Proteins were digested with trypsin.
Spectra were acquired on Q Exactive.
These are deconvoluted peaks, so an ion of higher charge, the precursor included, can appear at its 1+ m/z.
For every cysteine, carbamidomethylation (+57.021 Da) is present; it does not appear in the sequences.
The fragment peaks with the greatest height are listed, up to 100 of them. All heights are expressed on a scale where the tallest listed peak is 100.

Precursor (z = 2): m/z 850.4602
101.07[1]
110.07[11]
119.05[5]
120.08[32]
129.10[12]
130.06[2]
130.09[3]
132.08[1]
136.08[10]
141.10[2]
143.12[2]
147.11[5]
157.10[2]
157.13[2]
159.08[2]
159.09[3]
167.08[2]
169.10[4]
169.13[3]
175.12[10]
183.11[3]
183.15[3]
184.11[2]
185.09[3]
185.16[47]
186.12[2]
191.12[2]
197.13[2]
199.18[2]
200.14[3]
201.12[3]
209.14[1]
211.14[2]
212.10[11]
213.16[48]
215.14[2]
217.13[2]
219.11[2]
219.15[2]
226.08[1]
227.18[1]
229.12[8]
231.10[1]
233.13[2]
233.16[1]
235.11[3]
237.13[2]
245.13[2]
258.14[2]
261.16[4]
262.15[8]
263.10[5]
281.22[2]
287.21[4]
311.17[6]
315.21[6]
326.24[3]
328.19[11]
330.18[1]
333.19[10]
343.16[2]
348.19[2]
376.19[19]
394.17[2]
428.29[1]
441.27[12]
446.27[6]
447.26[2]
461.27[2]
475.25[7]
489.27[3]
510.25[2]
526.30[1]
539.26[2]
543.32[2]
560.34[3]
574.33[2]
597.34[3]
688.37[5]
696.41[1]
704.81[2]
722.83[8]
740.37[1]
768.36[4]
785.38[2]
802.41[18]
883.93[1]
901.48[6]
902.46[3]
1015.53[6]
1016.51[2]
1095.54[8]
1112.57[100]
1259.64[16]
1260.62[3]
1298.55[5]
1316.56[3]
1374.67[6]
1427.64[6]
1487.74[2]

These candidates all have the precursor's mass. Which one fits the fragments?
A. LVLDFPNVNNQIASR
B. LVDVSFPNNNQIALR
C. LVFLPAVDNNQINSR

Candidate A. Count the b and y ions that match: 16 for A, 4 for B and 5 for C.

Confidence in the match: very high, 99%
Fragment assignments:
* 101.07 = immonium Q
* 120.08 = immonium F
* 159.08 = int. AS
* 175.12 = y1
* 184.11 = int. PN-CO
* 185.16 = a2
* 201.12 = int. LD-CO
* 212.10 = int. PN
* 213.16 = b2
* 217.13 = int. FP-CO
* 229.12 = int. LD
* 235.11 = int. DF-CO
* 245.13 = int. FP
* 262.15 = y2
* 263.10 = int. DF
* 311.17 = int. PNV
* 326.24 = b3
* 328.19 = int. VLD
* 333.19 = y3
* 376.19 = int. LDF
* 441.27 = b4
* 446.27 = y4
* 475.25 = int. VLDF
* 539.26 = int. PNVNN
* 574.33 = y5
* 688.37 = y6
* 785.38 = y7-NH3
* 802.41 = y7
* 901.48 = y8
* 1015.53 = y9
* 1095.54 = y10-NH3
* 1112.57 = y10
* 1259.64 = y11
* 1374.67 = y12
* 1487.74 = y13